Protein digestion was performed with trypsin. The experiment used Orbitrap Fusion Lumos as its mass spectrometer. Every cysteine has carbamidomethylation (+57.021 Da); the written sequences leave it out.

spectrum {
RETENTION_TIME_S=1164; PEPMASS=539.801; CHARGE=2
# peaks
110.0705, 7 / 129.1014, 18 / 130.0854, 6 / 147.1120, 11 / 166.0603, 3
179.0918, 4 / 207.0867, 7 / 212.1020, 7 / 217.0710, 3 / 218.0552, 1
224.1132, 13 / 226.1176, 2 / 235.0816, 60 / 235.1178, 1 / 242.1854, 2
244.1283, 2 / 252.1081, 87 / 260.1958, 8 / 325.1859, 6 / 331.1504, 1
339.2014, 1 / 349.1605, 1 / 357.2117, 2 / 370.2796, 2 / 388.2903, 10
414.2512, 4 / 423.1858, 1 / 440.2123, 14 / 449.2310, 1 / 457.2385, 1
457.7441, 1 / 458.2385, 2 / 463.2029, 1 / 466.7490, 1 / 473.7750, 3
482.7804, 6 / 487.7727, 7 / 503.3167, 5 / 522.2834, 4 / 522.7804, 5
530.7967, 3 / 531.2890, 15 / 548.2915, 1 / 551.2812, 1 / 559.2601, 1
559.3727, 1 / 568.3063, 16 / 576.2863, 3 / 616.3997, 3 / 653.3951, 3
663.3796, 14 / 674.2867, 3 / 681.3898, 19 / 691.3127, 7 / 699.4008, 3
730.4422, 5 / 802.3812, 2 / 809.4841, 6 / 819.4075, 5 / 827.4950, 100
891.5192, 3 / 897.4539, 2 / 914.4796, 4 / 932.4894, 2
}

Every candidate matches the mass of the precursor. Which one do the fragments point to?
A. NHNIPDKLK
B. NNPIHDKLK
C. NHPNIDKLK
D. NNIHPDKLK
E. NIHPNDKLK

Answer: C
The counts of b and y ions that match are 13 for A, 10 for B, 17 for C, 10 for D and 10 for E.

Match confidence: 99%
Fragment annotation:
- y7, 827.50
- b2, 252.11
- b2-NH3, 235.08
- internal PNIDKL, 681.39
- y1-H2O, 129.10
- internal PNIDK, 568.31
- precursor-NH3^2, 531.29
- internal PNID, 440.21
- a2, 224.11
- y1, 147.11
- y3, 388.29
- y2, 260.20
- b6, 691.31
- H immonium, 110.07
- internal PN, 212.10
- internal PNI, 325.19
- y7-H2O, 809.48
- y8^2, 482.78
- y1-NH3, 130.09
- b7, 819.41
- y6, 730.44
- y4, 503.32
- b8-H2O, 914.48
- y7^2, 414.25
- b6-NH3, 674.29
- b5, 576.29
- y8-H2O^2, 473.78
- y5, 616.40
- precursor-H2O^2, 530.80
- b7-NH3, 802.38
- y2-H2O, 242.19
- internal DK, 244.13
- b8, 932.49
- y6-NH3^2, 357.21
- b8-NH3^2, 458.24
- y3-H2O, 370.28
- b5-NH3, 559.26
- b4, 463.20
- b3, 349.16
- b8-H2O^2, 457.74
- a5, 548.29
- b8^2, 466.75
- internal HP, 235.12
- b3-H2O, 331.15